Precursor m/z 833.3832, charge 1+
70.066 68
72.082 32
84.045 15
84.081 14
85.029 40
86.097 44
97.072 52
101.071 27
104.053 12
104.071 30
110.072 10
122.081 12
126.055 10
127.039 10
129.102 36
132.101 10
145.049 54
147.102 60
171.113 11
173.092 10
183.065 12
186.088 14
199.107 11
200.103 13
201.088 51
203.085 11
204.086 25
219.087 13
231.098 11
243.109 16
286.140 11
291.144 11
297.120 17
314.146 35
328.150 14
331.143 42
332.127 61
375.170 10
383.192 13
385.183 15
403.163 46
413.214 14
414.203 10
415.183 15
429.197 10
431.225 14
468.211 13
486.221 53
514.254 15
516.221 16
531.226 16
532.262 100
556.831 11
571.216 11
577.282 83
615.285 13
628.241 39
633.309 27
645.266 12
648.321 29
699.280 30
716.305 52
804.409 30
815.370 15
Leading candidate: AEMAQNAV
Probability correct: 99%
Elemental formula: C33H56N10O13S | Monoisotopic mass: 832.3749 Da | Error: +1.2 ppm | Intensity explained: 36% | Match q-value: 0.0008 | Protein's organism: Homo sapiens | Residues whose order the peaks leave open: A1-E2
Labelled peaks: Imm-V 72.082, Imm-E-18 84.045, Imm-Q 101.071, Imm-M 104.053, y2-18 171.113, a2 173.092, b2 201.088, int AQN 314.146, int MAQ 331.143, b3 332.127, a4 375.170, int AQNA 385.183, b4 403.163, y4-18 413.214, y4-17 414.203, y4 431.225, b5 531.226, b6-17 628.241, y6 633.309, b6 645.266, b7-17 699.280, b7 716.305, prec-18 815.370

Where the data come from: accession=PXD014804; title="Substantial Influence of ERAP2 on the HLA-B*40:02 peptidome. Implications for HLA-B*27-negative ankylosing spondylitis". Sample origin: Homo sapiens. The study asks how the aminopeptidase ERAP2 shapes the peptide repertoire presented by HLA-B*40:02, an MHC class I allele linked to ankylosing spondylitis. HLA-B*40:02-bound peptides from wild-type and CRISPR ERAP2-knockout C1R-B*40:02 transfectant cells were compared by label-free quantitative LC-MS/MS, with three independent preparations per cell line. Sample details: strain: HMy2.C1R transfected with HLA-B*40:02; material: B lymphoblastoid cells; extract: HLA class I-bound peptides (W6/32 immunoaffinity, acid elution). The peptides went into the measurement without being digested by a protease. Setup: Q Exactive, HCD.